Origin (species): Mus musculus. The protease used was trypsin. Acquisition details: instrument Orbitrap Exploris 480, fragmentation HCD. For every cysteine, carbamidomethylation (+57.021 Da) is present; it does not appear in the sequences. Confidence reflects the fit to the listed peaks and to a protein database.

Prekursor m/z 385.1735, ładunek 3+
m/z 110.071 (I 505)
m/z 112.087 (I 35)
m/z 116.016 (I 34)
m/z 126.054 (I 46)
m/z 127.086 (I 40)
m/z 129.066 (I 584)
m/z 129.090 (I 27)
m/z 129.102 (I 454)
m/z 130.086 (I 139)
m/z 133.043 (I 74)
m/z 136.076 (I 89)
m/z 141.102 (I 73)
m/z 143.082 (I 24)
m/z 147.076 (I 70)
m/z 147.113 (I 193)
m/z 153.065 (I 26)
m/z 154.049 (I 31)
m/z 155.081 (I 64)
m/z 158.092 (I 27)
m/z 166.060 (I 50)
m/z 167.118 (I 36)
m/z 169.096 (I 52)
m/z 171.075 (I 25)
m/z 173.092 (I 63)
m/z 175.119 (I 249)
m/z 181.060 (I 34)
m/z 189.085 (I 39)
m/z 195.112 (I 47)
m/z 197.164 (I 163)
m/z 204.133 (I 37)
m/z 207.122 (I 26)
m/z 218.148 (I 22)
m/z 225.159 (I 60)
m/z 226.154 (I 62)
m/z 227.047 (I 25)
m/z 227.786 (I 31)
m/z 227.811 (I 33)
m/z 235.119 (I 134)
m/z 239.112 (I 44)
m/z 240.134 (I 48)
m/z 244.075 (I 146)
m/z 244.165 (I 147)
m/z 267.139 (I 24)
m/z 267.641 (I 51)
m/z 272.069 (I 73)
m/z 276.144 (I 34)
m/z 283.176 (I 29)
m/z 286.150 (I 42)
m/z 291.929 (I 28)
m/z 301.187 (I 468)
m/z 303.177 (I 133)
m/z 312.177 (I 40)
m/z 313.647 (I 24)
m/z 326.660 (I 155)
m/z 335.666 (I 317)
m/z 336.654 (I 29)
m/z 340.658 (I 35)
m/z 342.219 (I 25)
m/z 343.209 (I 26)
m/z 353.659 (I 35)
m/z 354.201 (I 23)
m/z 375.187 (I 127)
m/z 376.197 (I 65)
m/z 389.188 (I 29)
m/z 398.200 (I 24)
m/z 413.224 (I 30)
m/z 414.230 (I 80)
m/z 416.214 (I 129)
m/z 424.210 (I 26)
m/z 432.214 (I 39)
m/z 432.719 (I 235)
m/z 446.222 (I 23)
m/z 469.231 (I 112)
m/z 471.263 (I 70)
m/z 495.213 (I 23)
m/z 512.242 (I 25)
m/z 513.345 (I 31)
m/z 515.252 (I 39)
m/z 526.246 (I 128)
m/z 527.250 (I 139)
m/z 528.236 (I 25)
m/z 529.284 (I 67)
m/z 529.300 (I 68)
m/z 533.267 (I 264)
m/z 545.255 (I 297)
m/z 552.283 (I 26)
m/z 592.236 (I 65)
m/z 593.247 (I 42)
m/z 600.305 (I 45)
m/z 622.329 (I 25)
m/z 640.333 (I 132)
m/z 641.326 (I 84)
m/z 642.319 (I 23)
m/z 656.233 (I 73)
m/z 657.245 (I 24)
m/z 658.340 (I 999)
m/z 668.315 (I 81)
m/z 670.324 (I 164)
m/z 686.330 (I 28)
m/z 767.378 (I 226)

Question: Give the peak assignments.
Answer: 175.12 is y(1)+ +R | 303.18 is y(2)+ +Q | 533.27 is y(4)+ +TE | 267.14 is y(4)++ | 670.32 is y(5)+ +H | 335.67 is y(5)++ | 767.38 is y(6)+ +P | 432.72 is y(7)++ +P | 158.09 is y(1)-NH3+ | 286.15 is y(2)-NH3+ | 515.25 is y(4)-H2O+ | 326.66 is y(5)-H2O++ | 375.19 is y(6)-H2O++ | 424.21 is y(7)-NH3++ | 272.07 is b(2)-H2O+ | 110.07 is imm. H | 112.09 is imm. R-NH3 | 133.04 is imm. C(cam)

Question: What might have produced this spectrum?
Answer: ECPPHTEQR [0.99]

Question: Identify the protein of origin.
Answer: COP9 signalosome complex subunit 7b (Cops7b, Q8BV13), residues 239 to 247.

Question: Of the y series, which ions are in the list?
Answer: y1, y2, y4, y5, y6 and y7.